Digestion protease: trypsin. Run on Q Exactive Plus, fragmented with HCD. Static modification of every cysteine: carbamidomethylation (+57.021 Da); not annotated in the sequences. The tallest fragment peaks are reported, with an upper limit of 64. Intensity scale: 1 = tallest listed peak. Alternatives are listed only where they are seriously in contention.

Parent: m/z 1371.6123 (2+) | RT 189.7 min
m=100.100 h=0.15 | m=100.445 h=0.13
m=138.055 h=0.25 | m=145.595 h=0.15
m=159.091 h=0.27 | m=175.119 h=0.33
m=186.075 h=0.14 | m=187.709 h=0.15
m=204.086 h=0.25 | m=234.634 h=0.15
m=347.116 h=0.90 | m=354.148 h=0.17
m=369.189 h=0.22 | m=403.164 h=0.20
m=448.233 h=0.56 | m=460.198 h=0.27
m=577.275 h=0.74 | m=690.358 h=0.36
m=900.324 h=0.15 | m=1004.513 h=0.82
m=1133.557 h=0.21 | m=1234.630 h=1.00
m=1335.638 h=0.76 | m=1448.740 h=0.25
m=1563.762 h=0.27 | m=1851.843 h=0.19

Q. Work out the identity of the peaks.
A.
* 175.119 = y1
* 448.233 = y3
* 577.275 = y4
* 690.358 = y5
* 1004.513 = y8
* 1133.557 = y9
* 1335.638 = y11
* 1448.740 = y12
* 1563.762 = y13
* 1851.843 = y15
* 347.116 = b2
* 460.198 = b3
* 403.164 = internal CLE
* 159.091 = imm. W

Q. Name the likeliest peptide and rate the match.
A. WCLESSQCQDLTTESNLLECIR (99%)

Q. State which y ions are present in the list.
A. y1, y3, y4, y5, y8, y9, y11, y12, y13 and y15.

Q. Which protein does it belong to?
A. Pro-opiomelanocortin (POMC, P01189), residues 27 to 48.